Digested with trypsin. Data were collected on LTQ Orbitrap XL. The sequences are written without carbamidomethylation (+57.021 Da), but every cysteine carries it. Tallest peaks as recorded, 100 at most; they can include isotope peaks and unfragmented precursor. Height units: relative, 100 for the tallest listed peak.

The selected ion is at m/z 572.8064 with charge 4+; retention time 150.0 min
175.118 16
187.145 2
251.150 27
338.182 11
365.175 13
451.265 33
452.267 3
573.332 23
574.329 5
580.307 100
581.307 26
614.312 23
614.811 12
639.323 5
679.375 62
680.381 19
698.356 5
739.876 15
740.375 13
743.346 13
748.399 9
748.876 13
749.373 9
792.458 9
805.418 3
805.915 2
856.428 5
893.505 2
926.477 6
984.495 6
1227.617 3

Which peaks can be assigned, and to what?
175.118 is y1, 251.150 is b2, 338.182 is y2, 451.265 is y3, 452.267 is y3 isotope, 580.307 is y4, 581.307 is y4 isotope, 614.312 is b11^2+, 614.811 is b11^2+ isotope, 679.375 is y5, 680.381 is y5 isotope, 698.356 is b13^2+, 739.876 is b14-18^2+, 740.375 is b14-18^2+ isotope, 743.346 is b7, 748.876 is b14^2+, 749.373 is b14^2+ isotope, 792.458 is y6, 805.418 is b15^2+, 805.915 is b15^2+ isotope, 856.428 is b8, 893.505 is y7, 984.495 is b9, 1227.617 is b11

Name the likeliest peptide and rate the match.
LHGSQGYLQKDPATLVELYR - 0.99

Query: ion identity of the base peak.
The signal at m/z 580.307 is annotated y4: the last 4 residues (ELYR), charge 1+.

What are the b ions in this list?
b2, b7, b8, b9, b11, b13, b14 and b15.

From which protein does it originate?
3-hydroxyisobutyrate dehydrogenase family protein (PP_1143, Q88NR2), residues 273 to 292.

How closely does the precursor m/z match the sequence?
We calculate m/z 572.8063, so the error is +0.2 ppm.